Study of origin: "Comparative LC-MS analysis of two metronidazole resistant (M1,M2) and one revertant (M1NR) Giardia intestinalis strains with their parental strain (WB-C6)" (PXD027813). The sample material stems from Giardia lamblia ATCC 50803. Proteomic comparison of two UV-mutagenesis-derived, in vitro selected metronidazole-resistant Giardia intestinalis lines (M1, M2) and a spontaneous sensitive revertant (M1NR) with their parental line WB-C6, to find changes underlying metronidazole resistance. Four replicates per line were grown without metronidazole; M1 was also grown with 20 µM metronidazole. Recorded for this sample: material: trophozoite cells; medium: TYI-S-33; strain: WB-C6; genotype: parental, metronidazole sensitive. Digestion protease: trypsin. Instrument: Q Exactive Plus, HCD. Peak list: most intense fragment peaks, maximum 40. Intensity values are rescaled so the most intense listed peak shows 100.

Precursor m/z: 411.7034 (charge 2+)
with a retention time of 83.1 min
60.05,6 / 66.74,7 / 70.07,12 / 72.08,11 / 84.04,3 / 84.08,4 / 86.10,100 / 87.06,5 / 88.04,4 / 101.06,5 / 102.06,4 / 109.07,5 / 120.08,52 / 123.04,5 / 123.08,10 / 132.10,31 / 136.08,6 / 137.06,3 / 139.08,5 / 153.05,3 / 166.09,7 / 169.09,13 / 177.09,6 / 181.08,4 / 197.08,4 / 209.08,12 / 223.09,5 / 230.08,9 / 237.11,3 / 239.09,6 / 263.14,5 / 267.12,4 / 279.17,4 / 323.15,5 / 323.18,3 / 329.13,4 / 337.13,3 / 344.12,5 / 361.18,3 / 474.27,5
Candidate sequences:
1) NDNLSFL (prob. 0.80)
2) none of these (prob. 0.20)
Precursor neutral mass: 821.392 Da
Fragment ions:
ion	m/z
immonium S	60.05
immonium L/I	86.10
a1	87.06
immonium D	88.04
immonium F	120.08
y1	132.10
b2	230.08
y2	279.17
b3	344.12